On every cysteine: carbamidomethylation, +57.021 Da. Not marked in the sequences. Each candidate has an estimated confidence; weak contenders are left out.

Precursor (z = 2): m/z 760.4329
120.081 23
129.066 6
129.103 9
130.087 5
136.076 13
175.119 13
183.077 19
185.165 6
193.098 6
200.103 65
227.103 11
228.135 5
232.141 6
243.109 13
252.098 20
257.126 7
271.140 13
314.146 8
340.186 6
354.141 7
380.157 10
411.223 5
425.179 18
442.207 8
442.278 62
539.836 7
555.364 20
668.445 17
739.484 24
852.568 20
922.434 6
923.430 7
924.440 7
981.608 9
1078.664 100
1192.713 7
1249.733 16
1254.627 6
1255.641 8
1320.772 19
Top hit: AQAGNPELALLPLGR (prob. 99%)
PTMs: none; Formula: C67H114N20O20; Mass error: -0.4 ppm; Explained intensity: 77%; Bonds covered: 12 of 14; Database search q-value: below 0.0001; Organism: Paracoccus denitrificans; Measured neutral mass: 1518.851 Da; Order taken from the database: A1-Q2, P12-L13
Peak identities:
int AG	129.066
y1	175.119
b2-NH3	183.077
b2	200.103
int PE	227.103
y2	232.141
int AGN	243.109
int QAG	257.126
b3	271.140
int PEL	340.186
int PELA	411.223
b5-NH3	425.179
b5	442.207
y4	442.278
y10 2+	539.836
y5	555.364
y6	668.445
y7	739.484
y8	852.568
y9	981.608
y10	1078.664
y11	1192.713
y12	1249.733
y13	1320.772

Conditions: This one is from Paracoccus denitrificans PD1222. The sample: strain: PD1222; material: cells; time: mid-exponential phase; extract: SDS lysate, tryptic peptides (SP3). Cleaved with trypsin. The mass spectrometer was Q Exactive.